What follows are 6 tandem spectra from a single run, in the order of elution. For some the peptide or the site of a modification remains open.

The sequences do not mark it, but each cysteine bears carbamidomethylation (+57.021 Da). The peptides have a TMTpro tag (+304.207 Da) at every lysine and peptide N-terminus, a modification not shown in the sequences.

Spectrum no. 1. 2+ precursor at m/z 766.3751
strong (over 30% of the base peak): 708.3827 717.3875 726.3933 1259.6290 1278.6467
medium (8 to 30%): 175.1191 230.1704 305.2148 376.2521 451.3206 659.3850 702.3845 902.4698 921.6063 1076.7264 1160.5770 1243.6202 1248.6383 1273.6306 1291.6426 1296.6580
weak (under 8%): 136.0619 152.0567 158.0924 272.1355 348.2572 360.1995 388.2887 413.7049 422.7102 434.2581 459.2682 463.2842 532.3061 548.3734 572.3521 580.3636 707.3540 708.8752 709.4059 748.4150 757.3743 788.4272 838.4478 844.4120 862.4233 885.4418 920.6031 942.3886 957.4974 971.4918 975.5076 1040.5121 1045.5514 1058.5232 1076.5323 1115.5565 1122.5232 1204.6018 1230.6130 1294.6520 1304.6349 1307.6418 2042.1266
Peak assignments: y1 (175.1191); y3 (360.1995); y4 (459.2682); y5 (572.3521); y6 (659.3850); y7 (788.4272); y8 (902.4698); b1 (376.2521); b2 (463.2842); y1-17 (158.0924); y2-17 (272.1355); y8-17 (885.4418); y9-98 (971.4918); y10-98 (1058.5232); b3-98 (532.3061); b6-98 (862.4233); b6-18 (942.3886); b7-98 (975.5076); a1 (348.2572); p-98^2 (717.3875); p-18^2 (757.3743); intact tag (305.2148)
What it could be:
1) ASS(+79.97)NESLVANR (prob. 0.99)

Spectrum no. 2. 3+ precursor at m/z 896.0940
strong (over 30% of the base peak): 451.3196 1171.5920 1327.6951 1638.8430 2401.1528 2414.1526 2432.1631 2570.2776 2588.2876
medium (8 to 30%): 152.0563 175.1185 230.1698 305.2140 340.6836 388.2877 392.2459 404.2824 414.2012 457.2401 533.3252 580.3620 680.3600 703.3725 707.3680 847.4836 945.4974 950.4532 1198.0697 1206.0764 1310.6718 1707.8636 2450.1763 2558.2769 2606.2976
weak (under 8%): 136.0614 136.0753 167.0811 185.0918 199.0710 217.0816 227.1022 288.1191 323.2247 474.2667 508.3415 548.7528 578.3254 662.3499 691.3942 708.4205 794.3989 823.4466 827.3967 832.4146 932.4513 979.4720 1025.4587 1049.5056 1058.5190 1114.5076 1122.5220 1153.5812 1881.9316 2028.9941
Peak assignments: y1 (175.1185); y4 (474.2667); y7 (703.3725); y8 (832.4146); y9 (945.4974); y11 (1171.5920); y12 (1327.6951); y15 (1638.8430); b1 (392.2459); b2 (578.3254); b3 (707.3680); b4 (794.3989); y4-17 (457.2401); y11-18 (1153.5812); y12-17 (1310.6718); y16-98 (1707.8636); y18-98 (1881.9316); b6-98 (950.4532); intact tag (305.2140)
What it could be:
1) SWESSS(+79.97)PVDRPELEAASPTTR (prob. 0.75)
2) SWESS(+79.97)SPVDRPELEAASPTTR (prob. 0.20)
Positional isomers that this scan does not fully resolve.

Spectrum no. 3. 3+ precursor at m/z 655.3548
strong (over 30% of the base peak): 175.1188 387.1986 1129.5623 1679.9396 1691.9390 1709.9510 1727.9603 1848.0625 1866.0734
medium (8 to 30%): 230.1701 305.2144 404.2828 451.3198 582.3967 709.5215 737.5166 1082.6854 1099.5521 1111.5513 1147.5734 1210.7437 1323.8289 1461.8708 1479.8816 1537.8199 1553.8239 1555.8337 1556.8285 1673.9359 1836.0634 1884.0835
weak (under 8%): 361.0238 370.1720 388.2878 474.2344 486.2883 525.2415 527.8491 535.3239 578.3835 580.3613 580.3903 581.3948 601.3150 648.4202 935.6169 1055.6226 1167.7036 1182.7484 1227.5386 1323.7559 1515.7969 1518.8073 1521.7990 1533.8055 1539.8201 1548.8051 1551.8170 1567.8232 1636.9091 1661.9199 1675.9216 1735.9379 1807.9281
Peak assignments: y1 (175.1188); y3 (387.1986); y4 (474.2344); y10 (1227.5386); b1 (737.5166); b3 (935.6169); b4 (1082.6854); b5 (1210.7437); b6 (1323.8289); y3-17 (370.1720); y10-98 (1129.5623); b8-98 (1479.8816); a1 (709.5215); a5 (1182.7484); intact tag (305.2144)
What it could be:
1) KPTFQLS(+79.97)SPDR (prob. 0.55)
2) KPTFQLSS(+79.97)PDR (prob. 0.40)
Positional isomers that this scan does not fully resolve.

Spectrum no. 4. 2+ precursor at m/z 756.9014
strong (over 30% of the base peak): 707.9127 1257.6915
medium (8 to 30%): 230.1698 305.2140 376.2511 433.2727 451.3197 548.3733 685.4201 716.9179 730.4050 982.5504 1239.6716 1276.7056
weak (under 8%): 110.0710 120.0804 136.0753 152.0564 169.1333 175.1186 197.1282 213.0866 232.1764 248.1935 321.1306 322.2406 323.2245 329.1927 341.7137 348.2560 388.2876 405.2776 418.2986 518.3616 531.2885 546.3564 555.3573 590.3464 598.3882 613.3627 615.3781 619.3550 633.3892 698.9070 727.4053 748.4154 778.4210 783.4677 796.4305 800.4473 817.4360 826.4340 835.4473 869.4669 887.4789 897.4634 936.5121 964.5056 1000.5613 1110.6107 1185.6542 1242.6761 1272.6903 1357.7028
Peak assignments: y1 (451.3197); y2 (598.3882); y3 (685.4201); y4 (800.4473); b1 (433.2727); b2 (546.3564); y5-98 (869.4669); y6-98 (982.5504); b3-98 (615.3781); b4-98 (730.4050); b5-98 (817.4360); b6-98 (964.5056); a1 (405.2776); a2 (518.3616); p-98^2 (707.9127); imm. F (120.0804); intact tag (305.2140)
What it could be:
1) QLS(+79.97)DSFK (prob. 0.99)

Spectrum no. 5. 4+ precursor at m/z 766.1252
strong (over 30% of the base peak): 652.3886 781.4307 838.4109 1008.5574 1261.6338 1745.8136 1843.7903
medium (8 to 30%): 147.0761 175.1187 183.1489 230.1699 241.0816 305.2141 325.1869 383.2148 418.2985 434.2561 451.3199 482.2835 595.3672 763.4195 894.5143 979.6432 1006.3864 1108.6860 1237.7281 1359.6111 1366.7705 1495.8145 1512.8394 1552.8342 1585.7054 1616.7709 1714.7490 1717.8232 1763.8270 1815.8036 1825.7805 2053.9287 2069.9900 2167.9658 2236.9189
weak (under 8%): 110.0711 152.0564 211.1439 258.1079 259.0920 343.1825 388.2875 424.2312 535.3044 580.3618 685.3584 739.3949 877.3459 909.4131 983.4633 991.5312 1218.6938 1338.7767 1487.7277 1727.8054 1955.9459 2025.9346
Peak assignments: y1 (175.1187); y3 (383.2148); y4 (482.2835); y5 (595.3672); y6 (652.3886); y7 (781.4307); y8 (894.5143); y9 (1008.5574); y11 (1218.6938); b1 (434.2561); b2 (535.3044); b5 (838.4109); b9 (1359.6111); b11 (1585.7054); b12 (1714.7490); b13 (1843.7903); b15 (2053.9287); b16 (2167.9658); y7-18 (763.4195); y9-17 (991.5312); b9-98 (1261.6338); b11-98 (1487.7277); b12-98 (1616.7709); b13-98 (1745.8136); b13-18 (1825.7805); b15-98 (1955.9459); b16-98 (2069.9900); a13 (1815.8036); a15 (2025.9346); internal PL-28 (183.1489); internal PL (211.1439); internal EE-18 (241.0816); internal EE (259.0920); internal PLN (325.1869); imm. H (110.0711); intact tag (305.2141)
What it could be:
1) ETTSDPSRT(+79.97)PEEEPLNLEGLVAHR (prob. 0.65)
2) ETTSDPS(+79.97)RTPEEEPLNLEGLVAHR (prob. 0.25)
Positional isomers that this scan does not fully resolve.

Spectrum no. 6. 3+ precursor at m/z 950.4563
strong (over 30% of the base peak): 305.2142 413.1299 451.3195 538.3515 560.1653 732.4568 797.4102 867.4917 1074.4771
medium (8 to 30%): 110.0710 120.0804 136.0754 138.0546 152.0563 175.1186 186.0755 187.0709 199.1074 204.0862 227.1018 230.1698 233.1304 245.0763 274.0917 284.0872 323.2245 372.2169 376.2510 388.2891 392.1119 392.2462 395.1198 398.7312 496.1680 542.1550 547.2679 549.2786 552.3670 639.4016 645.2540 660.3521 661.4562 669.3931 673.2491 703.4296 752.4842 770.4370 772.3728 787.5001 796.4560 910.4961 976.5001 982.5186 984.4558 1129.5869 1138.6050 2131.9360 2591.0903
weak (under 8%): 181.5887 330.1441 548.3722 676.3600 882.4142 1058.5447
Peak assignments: y1 (451.3195); y2 (552.3670); y4 (796.4560); y4^2 (398.7312); y6 (1058.5447); b1 (392.2462); b7 (1074.4771); y4-64 (732.4568); b4-18 (676.3600); b7-98 (976.5001); imm. F (120.0804); imm. Y (136.0754); intact tag (305.2142)
What it could be:
1) SNSTS(+79.97)VNPYSAGEIDFPM(+15.99)TK (prob. 0.45)
2) SNS(+79.97)TSVNPYSAGEIDFPM(+15.99)TK (prob. 0.25)
3) SNST(+79.97)SVNPYSAGEIDFPM(+15.99)TK (prob. 0.20)
Positional isomers that this scan does not fully resolve.

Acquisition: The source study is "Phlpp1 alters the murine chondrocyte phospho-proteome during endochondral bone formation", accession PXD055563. Sample source (organism): Mus musculus. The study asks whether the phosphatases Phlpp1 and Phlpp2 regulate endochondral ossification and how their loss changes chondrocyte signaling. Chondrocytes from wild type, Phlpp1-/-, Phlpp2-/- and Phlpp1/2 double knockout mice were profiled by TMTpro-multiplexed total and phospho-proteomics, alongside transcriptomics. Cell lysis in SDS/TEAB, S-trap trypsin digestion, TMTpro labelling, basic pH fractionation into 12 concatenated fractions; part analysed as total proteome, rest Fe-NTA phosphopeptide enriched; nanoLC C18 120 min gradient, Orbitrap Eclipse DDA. Recorded for this sample: material: chondrocytes; extract: phosphopeptide enriched (Fe-NTA); fraction: 10. The digest was prepared with trypsin.